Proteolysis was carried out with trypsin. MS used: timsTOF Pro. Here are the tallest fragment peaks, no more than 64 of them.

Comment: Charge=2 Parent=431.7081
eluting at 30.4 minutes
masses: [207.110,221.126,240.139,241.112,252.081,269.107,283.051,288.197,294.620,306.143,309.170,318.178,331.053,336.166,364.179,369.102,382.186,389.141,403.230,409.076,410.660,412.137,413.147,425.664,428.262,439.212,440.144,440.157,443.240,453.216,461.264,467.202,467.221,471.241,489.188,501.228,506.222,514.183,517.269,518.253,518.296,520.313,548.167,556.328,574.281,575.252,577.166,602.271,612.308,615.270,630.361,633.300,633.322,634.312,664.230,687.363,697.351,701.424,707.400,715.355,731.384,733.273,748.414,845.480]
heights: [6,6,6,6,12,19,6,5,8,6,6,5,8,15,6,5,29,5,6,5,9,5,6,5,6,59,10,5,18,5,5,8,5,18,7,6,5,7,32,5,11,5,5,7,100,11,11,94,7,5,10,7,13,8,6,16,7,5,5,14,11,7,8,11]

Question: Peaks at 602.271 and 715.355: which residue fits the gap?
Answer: The interval measures 113.084 and matches leucine or isoleucine (L/I), residue mass 113.084.

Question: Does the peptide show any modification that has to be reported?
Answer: No, nothing to report.

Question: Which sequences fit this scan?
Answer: MHLGYIE, probability 98%

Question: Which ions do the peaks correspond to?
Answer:
a2 241.112
b2 269.107
b3-H2O 364.179
b3 382.186
b4 439.212
a5 574.281
b5 602.271
a6 687.363
b6-H2O 697.351
b6 715.355
y6 731.384

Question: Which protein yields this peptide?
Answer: FtsZ-localized protein A (fzlA, A0A0H3CDY2), residues 145 to 151.

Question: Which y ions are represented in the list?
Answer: y6.